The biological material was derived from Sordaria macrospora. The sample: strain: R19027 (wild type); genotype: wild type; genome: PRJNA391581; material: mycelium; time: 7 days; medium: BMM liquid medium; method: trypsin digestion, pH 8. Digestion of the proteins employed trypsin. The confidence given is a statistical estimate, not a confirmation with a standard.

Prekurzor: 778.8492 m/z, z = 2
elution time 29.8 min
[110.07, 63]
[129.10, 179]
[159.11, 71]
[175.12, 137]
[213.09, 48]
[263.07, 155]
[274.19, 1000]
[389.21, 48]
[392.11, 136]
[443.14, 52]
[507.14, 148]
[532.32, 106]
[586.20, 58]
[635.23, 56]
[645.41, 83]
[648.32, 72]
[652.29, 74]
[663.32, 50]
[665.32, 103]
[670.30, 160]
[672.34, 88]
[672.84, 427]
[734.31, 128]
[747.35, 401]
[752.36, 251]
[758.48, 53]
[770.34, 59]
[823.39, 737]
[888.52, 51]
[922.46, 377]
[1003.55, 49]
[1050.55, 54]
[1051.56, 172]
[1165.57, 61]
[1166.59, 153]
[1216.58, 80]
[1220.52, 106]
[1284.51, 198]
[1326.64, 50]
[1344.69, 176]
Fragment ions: 175.12 = y1 +R, 274.19 = y2 +V, 389.21 = y3 +D, 665.32 = y5 +FE, 752.36 = y6 +S, 823.39 = y7 +A, 922.46 = y8 +V, 1050.55 = y9 +K, 1165.57 = y10 +D, 263.07 = b2 +M[Oxidation]D, 392.11 = b3 +E, 507.14 = b4 +D, 635.23 = b5 +K, 734.31 = b6 +V, 443.14 = b4-CH4SO, 670.30 = b6-CH4SO
Call: M[Oxidation]DEDKVASFEDVR, 0.99
PTMs: oxidation on M1 | Protein: Rhodanese domain-containing protein (SMACR_07393, A0A8S8ZGU9) | Position in protein: 187-199 | Residues the ladder does not order: M1-D2, F9-E10